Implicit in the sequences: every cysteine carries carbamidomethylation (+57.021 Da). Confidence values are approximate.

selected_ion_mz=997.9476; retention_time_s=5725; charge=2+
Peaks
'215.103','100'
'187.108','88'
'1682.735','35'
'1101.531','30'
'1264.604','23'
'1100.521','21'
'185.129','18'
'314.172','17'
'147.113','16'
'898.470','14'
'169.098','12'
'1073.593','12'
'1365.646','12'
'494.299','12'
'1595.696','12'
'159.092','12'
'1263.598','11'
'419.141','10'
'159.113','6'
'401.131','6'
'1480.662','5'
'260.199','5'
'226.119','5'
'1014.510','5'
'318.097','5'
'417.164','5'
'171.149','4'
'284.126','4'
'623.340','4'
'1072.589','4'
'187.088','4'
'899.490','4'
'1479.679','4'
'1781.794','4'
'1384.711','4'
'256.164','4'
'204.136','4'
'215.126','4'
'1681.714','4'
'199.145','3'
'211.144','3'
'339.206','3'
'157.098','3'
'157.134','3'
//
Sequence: DVVSDDTYSDFQESFLK
Certainty: 99%
PTMs: none | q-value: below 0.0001 | Protein: Solute-binding protein (MLI01_00560, A0A4Y4B0A1) | Observed mass: 1993.881 Da | Order not shown by the fragments: D1-V2, S4-D5, D6-T7, S9-D10, F11-Q12, S14-F15
Interpreted peaks: y1+ 147.113; int(VV-CO) 171.149; a2+ 187.108; int(VV) 199.145; b2+ 215.103; y2+ 260.199; b3+ 314.172; int(SDD) 318.097; int(VSDD) 417.164; int(SDDT) 419.141; y4+ 494.299; y5+ 623.340; y7+ 898.470; y9+ 1100.521; y10+ 1263.598; y12+ 1479.679; y14+ 1681.714

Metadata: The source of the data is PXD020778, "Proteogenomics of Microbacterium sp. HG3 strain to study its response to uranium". Species: Microbacterium sp. Sample conditions: strain: HG3. Proteolysis was carried out with trypsin. Recorded on Q Exactive HF.